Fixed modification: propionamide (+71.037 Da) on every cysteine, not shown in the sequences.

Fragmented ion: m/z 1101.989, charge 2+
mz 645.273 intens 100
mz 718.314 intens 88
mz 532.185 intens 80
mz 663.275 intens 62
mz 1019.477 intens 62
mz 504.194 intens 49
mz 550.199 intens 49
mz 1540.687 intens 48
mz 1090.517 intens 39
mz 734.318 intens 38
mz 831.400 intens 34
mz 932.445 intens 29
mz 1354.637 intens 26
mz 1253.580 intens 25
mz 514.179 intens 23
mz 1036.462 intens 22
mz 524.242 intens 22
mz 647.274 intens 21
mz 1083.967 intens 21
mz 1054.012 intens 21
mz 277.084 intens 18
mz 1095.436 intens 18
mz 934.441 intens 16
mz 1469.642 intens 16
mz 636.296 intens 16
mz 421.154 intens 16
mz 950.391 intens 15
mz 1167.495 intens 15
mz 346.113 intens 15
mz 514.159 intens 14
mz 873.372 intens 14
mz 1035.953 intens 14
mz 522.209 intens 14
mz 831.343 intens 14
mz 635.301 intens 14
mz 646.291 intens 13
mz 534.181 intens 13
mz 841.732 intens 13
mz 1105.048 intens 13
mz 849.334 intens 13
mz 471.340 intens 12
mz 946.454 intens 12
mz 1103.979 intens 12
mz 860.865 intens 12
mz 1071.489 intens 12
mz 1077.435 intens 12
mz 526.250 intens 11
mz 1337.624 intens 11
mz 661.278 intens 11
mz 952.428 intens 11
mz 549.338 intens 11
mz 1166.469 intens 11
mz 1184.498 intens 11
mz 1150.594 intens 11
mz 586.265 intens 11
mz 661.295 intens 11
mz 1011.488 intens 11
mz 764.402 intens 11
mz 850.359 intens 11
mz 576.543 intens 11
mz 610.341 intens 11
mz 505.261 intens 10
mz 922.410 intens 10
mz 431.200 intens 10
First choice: EM(ox)SWIADTYASTIGHYDIN (high)
Modifications: oxidation on M2 | Chemical formula: C97H139N23O34S | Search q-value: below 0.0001 | Observed mass: 2201.963 Da
Explained peaks:
mz 645.273 intens 100 b5-H2O
mz 718.314 intens 88 y6
mz 532.185 intens 80 b4-H2O
mz 663.275 intens 62 b5
mz 1019.477 intens 62 y9
mz 504.194 intens 49 ?
mz 550.199 intens 49 b4
mz 1540.687 intens 48 y14
mz 1090.517 intens 39 y10
mz 734.318 intens 38 b6
mz 831.400 intens 34 y7
mz 932.445 intens 29 y8
mz 1354.637 intens 26 y12
mz 1253.580 intens 25 y11
mz 514.179 intens 23 ?
mz 1036.462 intens 22 b18^2+ isotope
mz 524.242 intens 22 y4
mz 647.274 intens 21 ?
mz 1083.967 intens 21 ?
mz 1054.012 intens 21 ?
mz 277.084 intens 18 b2
mz 1095.436 intens 18 b9-H2O
mz 934.441 intens 16 ?
mz 1469.642 intens 16 y13
mz 636.296 intens 16 ?
mz 421.154 intens 16 internal-M(ox)SW
mz 950.391 intens 15 b8
mz 1167.495 intens 15 ?
mz 346.113 intens 15 ?
mz 514.159 intens 14 ?
mz 873.372 intens 14 ?
mz 1035.953 intens 14 b18^2+
mz 522.209 intens 14 ?
mz 831.343 intens 14 b7-H2O
mz 635.301 intens 14 ?
mz 646.291 intens 13 ?
mz 534.181 intens 13 ?
mz 841.732 intens 13 ?
mz 1105.048 intens 13 ?
mz 849.334 intens 13 b7
mz 471.340 intens 12 ?
mz 946.454 intens 12 ?
mz 1103.979 intens 12 ?
mz 860.865 intens 12 ?
mz 1071.489 intens 12 ?
mz 1077.435 intens 12 ?
mz 526.250 intens 11 ?
mz 1337.624 intens 11 ?
mz 661.278 intens 11 ?
mz 952.428 intens 11 ?
mz 549.338 intens 11 ?
mz 1166.469 intens 11 b10-H2O
mz 1184.498 intens 11 b10
mz 1150.594 intens 11 ?
mz 586.265 intens 11 ?
mz 661.295 intens 11 y5
mz 1011.488 intens 11 ?
mz 764.402 intens 11 ?
mz 850.359 intens 11 ?
mz 576.543 intens 11 ?
mz 610.341 intens 11 ?
mz 505.261 intens 10 ?
mz 922.410 intens 10 ?
mz 431.200 intens 10 ?

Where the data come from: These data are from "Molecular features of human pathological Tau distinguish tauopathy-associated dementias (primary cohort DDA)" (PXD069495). The analysed material came from Homo sapiens. Proteolysis was carried out with trypsin. The instrument in this experiment was timsTOF Pro.